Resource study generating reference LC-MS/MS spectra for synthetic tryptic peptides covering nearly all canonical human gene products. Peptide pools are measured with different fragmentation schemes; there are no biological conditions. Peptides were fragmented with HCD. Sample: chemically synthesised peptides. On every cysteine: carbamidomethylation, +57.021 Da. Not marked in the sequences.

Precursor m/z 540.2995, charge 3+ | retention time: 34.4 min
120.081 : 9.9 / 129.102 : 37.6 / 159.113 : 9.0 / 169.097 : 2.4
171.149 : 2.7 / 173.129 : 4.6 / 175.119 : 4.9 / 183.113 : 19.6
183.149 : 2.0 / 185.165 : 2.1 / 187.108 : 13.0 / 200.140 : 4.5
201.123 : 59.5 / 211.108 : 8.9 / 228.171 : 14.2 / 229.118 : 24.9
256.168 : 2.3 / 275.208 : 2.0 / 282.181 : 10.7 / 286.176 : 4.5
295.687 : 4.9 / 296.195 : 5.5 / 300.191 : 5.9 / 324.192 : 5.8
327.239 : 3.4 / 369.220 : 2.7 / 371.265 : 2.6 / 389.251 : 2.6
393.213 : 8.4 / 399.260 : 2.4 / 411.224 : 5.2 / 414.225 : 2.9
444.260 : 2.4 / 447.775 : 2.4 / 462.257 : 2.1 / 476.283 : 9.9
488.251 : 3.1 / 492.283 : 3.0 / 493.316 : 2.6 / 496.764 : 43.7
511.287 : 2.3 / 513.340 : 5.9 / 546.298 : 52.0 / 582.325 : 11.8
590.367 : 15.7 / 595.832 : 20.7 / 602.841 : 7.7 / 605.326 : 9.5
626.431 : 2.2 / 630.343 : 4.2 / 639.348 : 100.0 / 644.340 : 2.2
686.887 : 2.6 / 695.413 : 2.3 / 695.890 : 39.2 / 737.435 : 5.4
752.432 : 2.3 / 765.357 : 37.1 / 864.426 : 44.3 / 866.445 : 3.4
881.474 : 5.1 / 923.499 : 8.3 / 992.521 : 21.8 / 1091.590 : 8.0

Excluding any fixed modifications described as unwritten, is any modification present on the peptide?
The answer is no.

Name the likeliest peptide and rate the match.
EVISVVKVCESTLR
P(correct): 99%
Competing matches: n/a

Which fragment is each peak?
  159.113 int(SV-CO)
  169.097 int(SV-H2O)
  175.119 y1
  187.108 int(SV)
  201.123 a2
  211.108 b2-H2O
  228.171 int(VK)
  229.118 b2
  282.181 int(VIS-H2O)
  286.176 int(SVV)
  300.191 int(VIS)
  324.192 b3-H2O
  327.239 int(VVK)
  389.251 y3
  399.260 int(VISV)
  411.224 b4-H2O
  476.283 y4
  488.251 y8-NH3 2+
  496.764 y8 2+
  546.298 y9 2+
  595.832 y10 2+
  605.326 y5
  630.343 y11-H2O 2+
  639.348 y11 2+
  686.887 y12-H2O 2+
  695.890 y12 2+
  765.357 y6
  864.426 y7
  992.521 y8
  1091.590 y9

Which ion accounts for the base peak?
The peak at m/z 639.348 is y11 2+: the last 11 residues (SVVKVCESTLR), charge 2+.

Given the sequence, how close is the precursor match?
Calculated m/z: 540.2993; error: +0.4 ppm.

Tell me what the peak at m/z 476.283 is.
m/z: 476.283 | Ion: y4 | Description: the last 4 residues (STLR), charge 1+

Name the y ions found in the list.
y1, y3, y4, y5, y6, y7, y8, y9, y10, y11 and y12.